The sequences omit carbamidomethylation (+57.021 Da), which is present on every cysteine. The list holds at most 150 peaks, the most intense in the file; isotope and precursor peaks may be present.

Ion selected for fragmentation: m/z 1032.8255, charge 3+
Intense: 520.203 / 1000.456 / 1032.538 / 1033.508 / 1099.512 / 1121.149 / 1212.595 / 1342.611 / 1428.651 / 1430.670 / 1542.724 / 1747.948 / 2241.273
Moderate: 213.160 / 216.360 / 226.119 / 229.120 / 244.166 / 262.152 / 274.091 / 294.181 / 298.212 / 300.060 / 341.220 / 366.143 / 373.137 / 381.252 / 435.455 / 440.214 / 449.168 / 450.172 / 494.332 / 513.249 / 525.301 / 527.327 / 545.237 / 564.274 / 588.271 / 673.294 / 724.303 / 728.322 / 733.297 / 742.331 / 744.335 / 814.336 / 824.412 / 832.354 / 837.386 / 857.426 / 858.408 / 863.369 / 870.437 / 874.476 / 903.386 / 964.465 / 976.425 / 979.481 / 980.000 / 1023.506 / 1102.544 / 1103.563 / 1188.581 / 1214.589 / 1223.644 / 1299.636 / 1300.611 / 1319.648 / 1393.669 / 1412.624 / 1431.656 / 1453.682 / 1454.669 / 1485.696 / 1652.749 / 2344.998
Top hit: EDISGCAVAPVDGALVGDASLVYLCSSQSR
ID confidence: high
Mods: only the fixed ones | Chemical formula: C129H210N36O48S2 | Calculated monoisotopic mass: 3095.4540 Da | Intensity explained: 32% | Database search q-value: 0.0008 | Measured neutral mass: 3095.455 Da
Peak annotations: 1099.512 [b11] | 1542.724 [y14] | 1000.456 [b10] | 1212.595 [y10] | 1342.611 [b14] | 724.303 [y6] | 903.386 [b9] | 832.354 [b8] | 837.386 [y7] | 341.220 [internal-GALV] | 440.214 [internal-PVDGA] | 1299.636 [y11] | 564.274 [y5] | 1485.696 [y13] | 733.297 [b7] | 814.336 [b8-H2O] | 262.152 [y2]

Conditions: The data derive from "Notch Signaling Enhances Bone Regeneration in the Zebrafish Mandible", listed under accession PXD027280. Species of origin: Danio rerio. The digesting enzyme was trypsin. Recorded on Q Exactive HF. Note that fragments of known charge are reported as if singly charged.